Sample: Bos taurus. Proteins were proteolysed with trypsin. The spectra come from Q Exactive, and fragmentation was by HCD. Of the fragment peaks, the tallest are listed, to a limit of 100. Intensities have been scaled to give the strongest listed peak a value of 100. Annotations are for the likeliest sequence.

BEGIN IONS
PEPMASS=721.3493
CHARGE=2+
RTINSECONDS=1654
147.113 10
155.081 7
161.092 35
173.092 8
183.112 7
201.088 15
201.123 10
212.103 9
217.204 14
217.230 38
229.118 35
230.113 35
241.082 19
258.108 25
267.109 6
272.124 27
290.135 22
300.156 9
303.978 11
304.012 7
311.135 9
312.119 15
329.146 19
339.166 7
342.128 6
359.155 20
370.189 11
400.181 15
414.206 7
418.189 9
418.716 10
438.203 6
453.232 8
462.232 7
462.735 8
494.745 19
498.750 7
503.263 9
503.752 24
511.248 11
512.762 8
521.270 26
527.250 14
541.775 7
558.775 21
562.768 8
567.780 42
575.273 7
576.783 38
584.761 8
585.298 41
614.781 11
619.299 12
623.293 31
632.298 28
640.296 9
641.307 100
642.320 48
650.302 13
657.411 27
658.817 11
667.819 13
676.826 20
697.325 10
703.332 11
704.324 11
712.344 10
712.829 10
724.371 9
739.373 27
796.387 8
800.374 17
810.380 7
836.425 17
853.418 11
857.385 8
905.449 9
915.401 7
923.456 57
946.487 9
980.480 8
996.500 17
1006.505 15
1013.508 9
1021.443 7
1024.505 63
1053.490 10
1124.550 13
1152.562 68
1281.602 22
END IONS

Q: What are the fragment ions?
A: 641.307 b12++; 1152.562 b11+; 1024.505 b10+; 923.456 b9+; 642.320 b6+; 567.780 b11-H2O++; 585.298 b5+; 576.783 b11++; 230.113 int(TQ); 229.118 b2+; 161.092 y2+; 632.298 b12-H2O++; 272.124 y3-H2O+; 739.373 b7+; 258.108 int(QE); 503.752 b10-H2O++; 1281.602 b12+; 290.135 y3+; 676.826 b13++; 359.155 int(TQE); 329.146 int(QEA); 800.374 y8+; 836.425 b8+; 1006.505 b10-H2O+; 201.088 int(AE); 400.181 y4-H2O+; 667.819 b13-H2O++; 370.189 b7++; 511.248 int(PPSTQ); 703.332 y7+; 712.344 parent-H2O++; 712.829 parent-NH3++; 201.123 a2+; 418.716 b8++; 300.156 b3+; 640.296 int(PPSTQE); 905.449 b9-H2O+; 418.189 y4+; 1013.508 y10+; 212.103 int(TQ-H2O); 311.135 int(QEA-H2O); 562.768 y11-H2O++; 462.735 b9++ 13C; 453.232 b9-H2O++; 173.092 int(AE-CO); 339.166 int(GPPS); 414.206 int(AERG); 462.232 b9++; 155.081 int(GP)

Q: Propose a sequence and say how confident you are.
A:
1. LDAERGPPSTQEAA (prob. 99%)